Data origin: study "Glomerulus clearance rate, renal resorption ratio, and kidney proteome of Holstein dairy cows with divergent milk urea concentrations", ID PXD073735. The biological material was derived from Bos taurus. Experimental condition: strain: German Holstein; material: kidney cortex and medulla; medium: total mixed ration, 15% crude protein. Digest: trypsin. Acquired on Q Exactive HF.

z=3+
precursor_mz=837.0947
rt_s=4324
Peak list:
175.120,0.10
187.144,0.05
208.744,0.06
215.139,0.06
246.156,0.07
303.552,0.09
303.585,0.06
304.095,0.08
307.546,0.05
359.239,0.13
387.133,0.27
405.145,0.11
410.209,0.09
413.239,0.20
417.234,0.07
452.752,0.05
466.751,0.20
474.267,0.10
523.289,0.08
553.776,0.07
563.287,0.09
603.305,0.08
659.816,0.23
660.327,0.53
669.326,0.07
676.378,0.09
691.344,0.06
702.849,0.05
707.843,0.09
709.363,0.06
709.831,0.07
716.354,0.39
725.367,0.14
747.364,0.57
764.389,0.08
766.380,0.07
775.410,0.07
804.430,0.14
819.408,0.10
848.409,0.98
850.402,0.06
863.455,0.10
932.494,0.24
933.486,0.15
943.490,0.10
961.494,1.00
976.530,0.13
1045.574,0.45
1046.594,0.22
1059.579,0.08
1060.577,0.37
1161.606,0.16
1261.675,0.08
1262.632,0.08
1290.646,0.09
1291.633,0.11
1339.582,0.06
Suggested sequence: IPQSHIQQIC(pam)ETVLTSGEDLAR
Match confidence: very strong
Chemical formula: C106H177N31O37S
Error: -0.8 ppm
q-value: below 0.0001
Taxon: Bos taurus
Neutral mass: 2508.262 Da
Fragment matches:
ion	m/z
y1	175.120
int LT-CO	187.144
int LT	215.139
y2	246.156
int C(pam)E	304.095
y3	359.239
int C(pam)ET-H2O	387.133
int C(pam)ET	405.145
b8²⁺	466.751
y4	474.267
b9²⁺	523.289
b5	563.287
y5	603.305
y6	660.327
b6	676.378
b12-H2O²⁺	716.354
b12²⁺	725.367
y7	747.364
b13-NH3²⁺	766.380
b7	804.430
y8	848.409
b8	932.494
y9-H2O	943.490
y9	961.494
b9	1045.574
y10	1060.577
y11	1161.606
y12	1290.646